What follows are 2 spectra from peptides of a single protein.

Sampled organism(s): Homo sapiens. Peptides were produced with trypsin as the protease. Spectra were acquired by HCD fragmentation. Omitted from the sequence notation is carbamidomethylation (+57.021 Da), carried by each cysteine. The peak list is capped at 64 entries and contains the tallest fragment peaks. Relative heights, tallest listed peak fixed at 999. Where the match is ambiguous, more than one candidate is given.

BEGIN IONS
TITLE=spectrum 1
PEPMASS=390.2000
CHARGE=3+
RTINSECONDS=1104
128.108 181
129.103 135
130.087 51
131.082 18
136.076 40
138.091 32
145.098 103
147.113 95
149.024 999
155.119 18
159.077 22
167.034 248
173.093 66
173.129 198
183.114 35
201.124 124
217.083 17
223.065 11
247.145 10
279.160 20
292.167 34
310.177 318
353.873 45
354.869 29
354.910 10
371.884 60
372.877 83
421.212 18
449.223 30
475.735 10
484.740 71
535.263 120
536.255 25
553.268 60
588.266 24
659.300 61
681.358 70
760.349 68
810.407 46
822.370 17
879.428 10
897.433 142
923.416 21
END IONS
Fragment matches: 147.113 is y1 +K, 310.177 is y2 +Y, 553.268 is y4 +NE, 681.358 is y5 +K, 810.407 is y6 +E, 897.433 is y7 +S, 449.223 is y7^2, 484.740 is y8^2 +A, 535.263 is y9^2 +T, 201.124 is b2 +VT, 129.103 is y1-H2O, 130.087 is y1-NH3, 292.167 is y2-H2O, 421.212 is y3-H2O, 879.428 is y7-H2O, 475.735 is y8-H2O^2, 183.114 is b2-H2O, 173.129 is a2, 136.076 is imm. Y
Proposed peptides:
#1 VTASEKNEYK, probability 99%

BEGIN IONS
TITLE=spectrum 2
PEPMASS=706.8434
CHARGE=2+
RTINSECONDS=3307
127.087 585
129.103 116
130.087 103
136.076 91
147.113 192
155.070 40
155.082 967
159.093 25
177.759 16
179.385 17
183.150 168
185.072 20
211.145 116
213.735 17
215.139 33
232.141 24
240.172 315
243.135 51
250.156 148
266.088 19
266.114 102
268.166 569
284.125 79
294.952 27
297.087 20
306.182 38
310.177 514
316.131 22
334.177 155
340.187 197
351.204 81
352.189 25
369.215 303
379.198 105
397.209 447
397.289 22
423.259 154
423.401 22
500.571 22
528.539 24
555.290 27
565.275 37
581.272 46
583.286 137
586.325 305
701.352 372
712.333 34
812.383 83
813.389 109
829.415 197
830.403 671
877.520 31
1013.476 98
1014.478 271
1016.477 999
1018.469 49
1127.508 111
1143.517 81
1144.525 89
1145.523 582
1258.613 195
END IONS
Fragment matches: 147.113 is y1 +K, 310.177 is y2 +Y, 423.259 is y3 +I, 586.325 is y4 +Y, 701.352 is y5 +D, 830.403 is y6 +Q(deam), 1016.477 is y7 +W, 1145.523 is y8 +E, 1258.613 is y9 +L, 155.082 is b2 +GP, 268.166 is b3 +L, 397.209 is b4 +E, 583.286 is b5 +W, 712.333 is b6 +Q(deam), 129.103 is y1-H2O, 130.087 is y1-NH3, 812.383 is y6-H2O, 1127.508 is y8-H2O, 250.156 is b3-H2O, 379.198 is b4-H2O, 565.275 is b5-H2O, 127.087 is a2, 240.172 is a3, 369.215 is a4, 183.150 is internal PL-CO, 211.145 is internal PL, 215.139 is internal LE-CO, 243.135 is internal LE, 316.131 is internal EW, 340.187 is internal PLE, 136.076 is imm. Y, 159.093 is imm. W
Proposed peptides:
#1 GPLEWQ(deam)DYIYK, probability 99%

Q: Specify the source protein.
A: Gem-associated protein 6 (GEMIN6, Q8WXD5).

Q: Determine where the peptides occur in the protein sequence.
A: GPLEWQDYIYK (8-18), VTASEKNEYK (22-31).

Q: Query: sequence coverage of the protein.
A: 21 of 167 residues, which is 13%.